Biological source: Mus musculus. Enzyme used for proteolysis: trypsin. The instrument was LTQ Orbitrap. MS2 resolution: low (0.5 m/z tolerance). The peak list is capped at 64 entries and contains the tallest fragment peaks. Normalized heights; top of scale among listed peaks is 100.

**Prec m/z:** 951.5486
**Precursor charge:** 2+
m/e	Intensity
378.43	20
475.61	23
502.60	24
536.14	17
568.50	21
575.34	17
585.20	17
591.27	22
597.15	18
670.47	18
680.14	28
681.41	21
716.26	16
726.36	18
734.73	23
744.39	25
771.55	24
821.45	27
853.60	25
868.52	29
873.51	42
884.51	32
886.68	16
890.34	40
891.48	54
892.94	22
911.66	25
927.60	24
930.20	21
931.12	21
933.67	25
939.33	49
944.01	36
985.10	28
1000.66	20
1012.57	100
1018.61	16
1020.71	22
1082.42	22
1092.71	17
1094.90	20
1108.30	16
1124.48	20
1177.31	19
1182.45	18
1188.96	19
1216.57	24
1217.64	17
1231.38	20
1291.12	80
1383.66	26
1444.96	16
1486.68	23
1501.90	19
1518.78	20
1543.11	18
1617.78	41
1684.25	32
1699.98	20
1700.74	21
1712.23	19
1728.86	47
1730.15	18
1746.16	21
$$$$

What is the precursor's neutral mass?
From (m/z − 1.00728) × 2 we get 1901.083 Da.

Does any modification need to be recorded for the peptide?
No, nothing to report.

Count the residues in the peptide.
16 residues.

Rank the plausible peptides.
1) RKVTQGTLQPTLYQIR (confidence 99%)

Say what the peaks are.
b6: 670.47
b7: 771.55
y15++: 873.51
b8: 884.51
y7: 890.34
b9: 1012.57
y8: 1018.61
b10-NH3: 1092.71
b13: 1486.68
y13: 1518.78
y14: 1617.78
y15: 1746.16